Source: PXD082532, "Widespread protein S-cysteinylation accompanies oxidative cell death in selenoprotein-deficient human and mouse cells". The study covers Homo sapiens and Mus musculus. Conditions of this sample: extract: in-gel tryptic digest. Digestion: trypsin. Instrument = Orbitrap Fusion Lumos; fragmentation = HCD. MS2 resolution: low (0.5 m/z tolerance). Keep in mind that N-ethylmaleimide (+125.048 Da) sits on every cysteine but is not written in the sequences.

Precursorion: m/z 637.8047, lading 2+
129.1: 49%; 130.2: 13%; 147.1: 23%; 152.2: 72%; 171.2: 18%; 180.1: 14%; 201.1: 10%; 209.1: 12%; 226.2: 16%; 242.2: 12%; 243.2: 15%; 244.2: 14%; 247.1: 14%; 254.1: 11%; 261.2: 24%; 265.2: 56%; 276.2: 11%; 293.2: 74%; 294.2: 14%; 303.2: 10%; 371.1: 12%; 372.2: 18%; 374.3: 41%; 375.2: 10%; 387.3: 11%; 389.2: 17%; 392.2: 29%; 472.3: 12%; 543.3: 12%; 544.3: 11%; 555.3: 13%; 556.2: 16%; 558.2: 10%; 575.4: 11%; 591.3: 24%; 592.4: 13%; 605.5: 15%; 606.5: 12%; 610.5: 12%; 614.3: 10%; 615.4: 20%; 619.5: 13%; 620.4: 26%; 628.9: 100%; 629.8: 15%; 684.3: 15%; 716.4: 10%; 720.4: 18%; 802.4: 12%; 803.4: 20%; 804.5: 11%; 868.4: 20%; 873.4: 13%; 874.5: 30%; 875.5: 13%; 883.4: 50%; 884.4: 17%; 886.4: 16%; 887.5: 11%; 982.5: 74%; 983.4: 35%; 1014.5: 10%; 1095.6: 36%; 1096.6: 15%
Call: [+42.0106]-HLVYESDQNK, moderate
Observed mass: 1273.595 Da
Labelled peaks: 147.1: y1, 261.2: y2, 389.2: y3, 591.3: y5, 720.4: y6, 883.4: y7, 982.5: y8, 1095.6: y9, 180.1: b1, 293.2: b2, 392.2: b3, 555.3: b4, 684.3: b5, 886.4: b7, 1014.5: b8, 129.1: y1-H2O, 243.2: y2-H2O, 371.1: y3-H2O, 372.2: y3-NH3, 374.3: b3-H2O, 868.4: b7-H2O, 152.2: a1, 265.2: a2, 628.9: p-H2O^2, 375.2: b3-H2O iso1, 884.4: y7 iso1, 887.5: b7 iso1, 983.4: y8 iso1, 1096.6: y9 iso1